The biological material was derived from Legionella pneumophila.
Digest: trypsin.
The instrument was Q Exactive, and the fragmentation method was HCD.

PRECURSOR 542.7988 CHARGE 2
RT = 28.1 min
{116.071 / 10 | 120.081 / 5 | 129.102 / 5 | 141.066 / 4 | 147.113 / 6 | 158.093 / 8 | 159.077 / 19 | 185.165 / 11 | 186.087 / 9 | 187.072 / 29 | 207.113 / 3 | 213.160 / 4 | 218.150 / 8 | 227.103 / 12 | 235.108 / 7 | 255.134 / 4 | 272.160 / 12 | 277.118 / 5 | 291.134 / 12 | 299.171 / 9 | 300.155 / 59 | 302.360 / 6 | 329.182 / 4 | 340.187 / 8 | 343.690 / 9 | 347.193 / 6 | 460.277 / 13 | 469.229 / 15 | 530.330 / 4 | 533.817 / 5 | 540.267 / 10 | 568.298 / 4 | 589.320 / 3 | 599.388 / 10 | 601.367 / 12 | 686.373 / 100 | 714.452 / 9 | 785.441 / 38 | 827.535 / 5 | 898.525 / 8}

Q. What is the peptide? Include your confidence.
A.
1) N[+0.9840]AIVPELEAK: confident, 98%

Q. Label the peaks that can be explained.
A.
129.102	y1-H2O+
147.113	y1+
159.077	a2+
185.165	int. IV-CO
187.072	b2+
213.160	int. IV
218.150	y2+
227.103	int. PE
272.160	a3+
300.155	b3+
329.182	y3-H2O+
340.187	int. PEL
343.690	y6++
347.193	y3+
460.277	y4+
469.229	int. PELE
540.267	int. PELEA
589.320	y5+
686.373	y6+
785.441	y7+
898.525	y8+

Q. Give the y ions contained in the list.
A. y1, y2, y3, y4, y5, y6, y7 and y8.

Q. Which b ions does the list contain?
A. b2 and b3.